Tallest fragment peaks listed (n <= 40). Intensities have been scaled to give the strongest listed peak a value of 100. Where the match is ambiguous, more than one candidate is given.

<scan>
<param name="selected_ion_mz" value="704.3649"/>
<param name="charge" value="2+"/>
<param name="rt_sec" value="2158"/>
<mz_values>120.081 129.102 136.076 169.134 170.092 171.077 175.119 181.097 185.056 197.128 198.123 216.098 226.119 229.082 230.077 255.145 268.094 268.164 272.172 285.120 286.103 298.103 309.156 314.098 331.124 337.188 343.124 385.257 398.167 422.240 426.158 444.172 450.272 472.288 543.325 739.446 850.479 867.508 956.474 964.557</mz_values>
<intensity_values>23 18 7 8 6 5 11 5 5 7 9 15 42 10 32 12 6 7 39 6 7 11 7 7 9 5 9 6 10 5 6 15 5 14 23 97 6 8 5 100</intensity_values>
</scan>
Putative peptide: (+42.01)-ADNTPQPVASIPR, probability 0.99
Modifications: acetylation on the N-terminus | Intensity explained: 78% | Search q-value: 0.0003 | Source protein: MICOS complex subunit MIC10 (AA0117_g3689, A0A177DX94) | Order not fixed by the main ion series: A1-D2, P7-V8
Marked peaks:
  169.134 internal PV-CO
  175.119 y(1)+
  197.128 internal PV
  198.123 internal PQ-CO
  216.098 internal NT
  226.119 internal PQ
  229.082 b(2)+
  230.077 internal DN
  255.145 y(2)-NH3+
  268.164 internal PVA
  272.172 y(2)+
  331.124 internal DNT
  343.124 b(3)+
  385.257 y(3)+
  422.240 internal PQPV
  426.158 b(4)-H2O+
  444.172 b(4)+
  472.288 y(4)+
  543.325 y(5)+
  739.446 y(7)+
  850.479 y(8)-NH3+
  867.508 y(8)+
  964.557 y(9)+

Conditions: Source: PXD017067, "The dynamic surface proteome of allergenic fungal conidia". The sample: organism: Alternaria alternata; material: resting conidia. Digestion enzyme: trypsin. The peptides were measured on Q Exactive.